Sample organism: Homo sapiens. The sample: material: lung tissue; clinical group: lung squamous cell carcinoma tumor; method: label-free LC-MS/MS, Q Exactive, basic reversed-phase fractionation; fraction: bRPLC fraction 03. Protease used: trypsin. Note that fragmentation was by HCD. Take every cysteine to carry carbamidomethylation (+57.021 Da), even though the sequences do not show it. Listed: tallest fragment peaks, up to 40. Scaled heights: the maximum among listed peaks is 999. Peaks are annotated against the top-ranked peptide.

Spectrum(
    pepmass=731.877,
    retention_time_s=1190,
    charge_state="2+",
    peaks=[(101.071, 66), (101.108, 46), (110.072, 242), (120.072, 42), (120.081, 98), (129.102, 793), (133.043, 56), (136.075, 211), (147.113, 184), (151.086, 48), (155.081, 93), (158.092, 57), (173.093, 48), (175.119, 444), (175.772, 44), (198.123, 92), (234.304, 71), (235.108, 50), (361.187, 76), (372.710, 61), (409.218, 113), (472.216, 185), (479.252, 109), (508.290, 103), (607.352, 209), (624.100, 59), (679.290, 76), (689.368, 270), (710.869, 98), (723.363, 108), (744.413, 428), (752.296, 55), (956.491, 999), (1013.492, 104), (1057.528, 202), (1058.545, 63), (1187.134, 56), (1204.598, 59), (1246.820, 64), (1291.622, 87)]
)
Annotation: {"imm(K)": 101.108, "imm(H)": 110.072, "imm(F)": 120.081, "imm(Y)": 136.075, "y1-NH3": 158.092, "y1": 175.119, "int SF": 235.108, "y6++": 372.710, "y3": 409.218, "y4": 508.290, "y5": 607.352, "p-NH3++": 723.363, "y6": 744.413, "y8": 956.491, "y9": 1057.528, "y10": 1204.598, "y11": 1291.622}
Suggested sequence: [+43.0058]-KSFTPDHVVYAR (confidence 99%)
Modifications: carbamylation on the N-terminus; Formula: C66H99N19O19; Calculated mass: 1461.7365 Da; Share of listed intensity explained: 56%; Species: Homo sapiens; Measured neutral mass: 1461.739 Da; Stretches of unproven order: P5-D6, Y10-A11